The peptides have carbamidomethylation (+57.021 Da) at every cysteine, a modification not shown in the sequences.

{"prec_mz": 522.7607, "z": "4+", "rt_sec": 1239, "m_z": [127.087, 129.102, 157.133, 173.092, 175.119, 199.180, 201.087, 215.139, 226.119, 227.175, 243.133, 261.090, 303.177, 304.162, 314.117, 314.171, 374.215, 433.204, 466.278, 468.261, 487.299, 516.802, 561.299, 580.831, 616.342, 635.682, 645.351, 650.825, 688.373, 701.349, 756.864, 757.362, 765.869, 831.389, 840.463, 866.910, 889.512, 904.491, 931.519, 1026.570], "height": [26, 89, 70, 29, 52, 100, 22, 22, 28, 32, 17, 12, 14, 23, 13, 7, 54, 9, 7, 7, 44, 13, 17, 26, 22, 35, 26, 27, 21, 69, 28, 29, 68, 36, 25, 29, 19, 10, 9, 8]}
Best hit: LLEAMETCNHSLKKEER [0.99]
Formula: C86H146N26O30S2 | Calculated monoisotopic mass: 2087.0140 Da | Intensity explained: 55% | Bond coverage: 12 of 16 | Protein: 5'-3' exoribonuclease 1 (XRN1, Q8IZH2) | Location: 574-590 | Organism: Homo sapiens
Fragment matches:
- internal EA-CO, 173.092
- y1, 175.119
- a2, 199.180
- internal EA, 201.087
- internal LE-CO, 215.139
- b2, 227.175
- internal LE, 243.133
- internal ME, 261.090
- y2, 304.162
- internal LEA, 314.171
- y3, 433.204
- internal HSLK, 466.278
- y4, 561.299
- y10^2+, 650.825
- y11^2+, 701.349
- y12-H2O^2+, 756.864
- y12-NH3^2+, 757.362
- y12^2+, 765.869
- y13^2+, 831.389
- y14^2+, 866.910
- y7, 889.512
- y8, 1026.570

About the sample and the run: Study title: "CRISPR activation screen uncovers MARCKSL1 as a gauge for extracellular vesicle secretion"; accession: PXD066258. The sample was sourced from Homo sapiens. The study asks how cells balance plasma membrane budding and late endosome fusion in extracellular vesicle release, following up a CRISPRa screen that identified MARCKSL1 as a regulator of CD63 surface display. These runs are gel bands from TurboID proximity biotinylation pull-downs used to find MARCKSL1 interaction partners in human cells. Proteolysis was carried out with trypsin. Fragmented by HCD.